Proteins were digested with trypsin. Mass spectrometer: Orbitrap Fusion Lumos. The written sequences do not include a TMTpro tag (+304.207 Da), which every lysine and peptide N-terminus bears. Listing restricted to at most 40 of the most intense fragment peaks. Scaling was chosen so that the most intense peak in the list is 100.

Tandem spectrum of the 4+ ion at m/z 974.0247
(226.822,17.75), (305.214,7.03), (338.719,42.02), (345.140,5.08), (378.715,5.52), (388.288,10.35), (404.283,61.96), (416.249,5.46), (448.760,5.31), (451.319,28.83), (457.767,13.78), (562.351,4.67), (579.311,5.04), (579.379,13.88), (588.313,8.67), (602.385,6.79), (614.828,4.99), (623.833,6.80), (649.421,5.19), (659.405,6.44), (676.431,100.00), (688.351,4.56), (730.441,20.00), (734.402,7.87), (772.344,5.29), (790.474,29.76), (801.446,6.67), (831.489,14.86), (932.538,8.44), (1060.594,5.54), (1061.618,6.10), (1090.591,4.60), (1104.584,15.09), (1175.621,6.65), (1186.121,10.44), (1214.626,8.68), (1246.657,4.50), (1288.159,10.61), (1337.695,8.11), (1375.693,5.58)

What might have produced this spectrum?
VPTGATTQDAEVDDAKYGFVASGTLNPQK, firm, 99%

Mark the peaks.
305.214,tag ion
338.719,y3++
345.140,int. TQD
404.283,b1
451.319,y1
562.351,y2-NH3
579.379,y2
602.385,b3
659.405,b4
676.431,y3
730.441,b5
734.402,int. DDAK
790.474,y4
831.489,b6
932.538,b7
1060.594,b8
1061.618,y7
1104.584,b16++
1175.621,b9
1186.121,b17++
1214.626,b18++
1246.657,b10
1288.159,b19++
1337.695,b20++
1375.693,b11

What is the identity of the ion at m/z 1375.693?
The peak at m/z 1375.693 is b11: the first 11 residues (VPTGATTQDAE), charge 1+.

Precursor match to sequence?
Compared with the calculated m/z (974.0242), the error amounts to +0.5 ppm.

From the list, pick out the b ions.
b1, b3, b4, b5, b6, b7, b8, b9, b10, b11, b16, b17, b18, b19 and b20.

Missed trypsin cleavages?
Count: 1. Location: after K16.